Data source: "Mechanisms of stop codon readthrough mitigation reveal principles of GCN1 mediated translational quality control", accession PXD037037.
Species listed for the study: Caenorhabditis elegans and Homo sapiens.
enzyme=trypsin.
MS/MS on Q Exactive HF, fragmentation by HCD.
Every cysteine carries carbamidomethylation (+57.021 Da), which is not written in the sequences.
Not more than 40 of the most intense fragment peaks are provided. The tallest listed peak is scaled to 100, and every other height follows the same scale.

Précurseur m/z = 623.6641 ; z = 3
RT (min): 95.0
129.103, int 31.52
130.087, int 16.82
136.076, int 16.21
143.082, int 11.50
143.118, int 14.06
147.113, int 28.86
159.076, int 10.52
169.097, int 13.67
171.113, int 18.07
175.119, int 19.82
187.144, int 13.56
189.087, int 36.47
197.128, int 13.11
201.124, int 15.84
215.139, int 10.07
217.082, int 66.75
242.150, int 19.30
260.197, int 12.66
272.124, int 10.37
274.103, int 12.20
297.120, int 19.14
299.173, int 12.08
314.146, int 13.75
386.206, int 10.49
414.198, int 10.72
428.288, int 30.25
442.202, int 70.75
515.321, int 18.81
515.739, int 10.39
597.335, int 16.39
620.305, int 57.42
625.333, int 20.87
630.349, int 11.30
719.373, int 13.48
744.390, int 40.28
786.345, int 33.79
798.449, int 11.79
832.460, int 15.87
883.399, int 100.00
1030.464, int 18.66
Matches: {"QGQIVAVTGDGVNDSPALK": 0.90}
Modified residues: none; Chemical formula: C79H133N23O29; Monoisotopic mass: 1867.9640 Da; Precursor error: +3.5 ppm; Matched intensity: 30%; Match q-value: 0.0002; Species: Caenorhabditis elegans; Observed mass: 1867.970 Da
Annotation: 129.103 (y1-H2O); 130.087 (y1-NH3); 147.113 (y1); 260.197 (y2); 272.124 (internal-DGV); 274.103 (internal-TGD); 297.120 (b3-NH3); 299.173 (internal-GQI); 314.146 (b3); 428.288 (y4); 515.321 (y5); 597.335 (b6); 630.349 (y6); 744.390 (y7)
Probable second peptide in the scan: AADGVIVPGGFDK, charge 2, m/z 623.33; its peaks: 143.082 (b2); 414.198 (b5); 620.305 (y6); 719.373 (y7); 832.460 (y8)